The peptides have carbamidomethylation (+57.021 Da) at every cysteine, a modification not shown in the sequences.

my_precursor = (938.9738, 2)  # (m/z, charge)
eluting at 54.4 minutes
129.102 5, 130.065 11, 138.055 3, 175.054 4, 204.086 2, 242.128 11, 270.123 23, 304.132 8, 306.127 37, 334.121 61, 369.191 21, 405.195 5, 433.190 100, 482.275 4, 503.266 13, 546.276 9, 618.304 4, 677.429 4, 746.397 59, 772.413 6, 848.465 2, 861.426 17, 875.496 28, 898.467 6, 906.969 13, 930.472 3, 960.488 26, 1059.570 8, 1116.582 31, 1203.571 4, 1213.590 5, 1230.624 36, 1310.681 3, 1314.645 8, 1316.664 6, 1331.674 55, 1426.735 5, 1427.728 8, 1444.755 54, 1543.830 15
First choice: M(ox)WVLTNGVVDSRPCVK, probability 99%
PTMs: oxidation on M1; Formula: C81H133N23O24S2; Monoisotopic mass: 1875.9335 Da; Matched intensity: 87%; Bonds covered: 10 of 15; Precursor neutral mass: 1875.933 Da; Order not fixed by the main ion series: M1-W2, S11-R12, P13-K16
Peaks accounted for:
ion	m/z
y1-H2O	129.102
b2-CH4SO	270.123
a2	306.127
b2	334.121
b3-CH4SO	369.191
a3	405.195
b3	433.190
b4-CH4SO	482.275
y4	503.266
b4	546.276
y6	746.397
y14^2	772.413
y7	861.426
precursor-CH4SO^2	906.969
y8	960.488
y9	1059.570
y10	1116.582
y11-NH3	1213.590
y11	1230.624
b12-CH4SO	1310.681
y12-NH3	1314.645
y12	1331.674
y13-H2O	1426.735
y13-NH3	1427.728
y13	1444.755
y14	1543.830

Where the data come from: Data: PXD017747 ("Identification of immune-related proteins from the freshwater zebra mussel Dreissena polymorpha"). Organism of origin: Dreissena polymorpha. Protein digestion was performed with trypsin. Run on Q Exactive HF.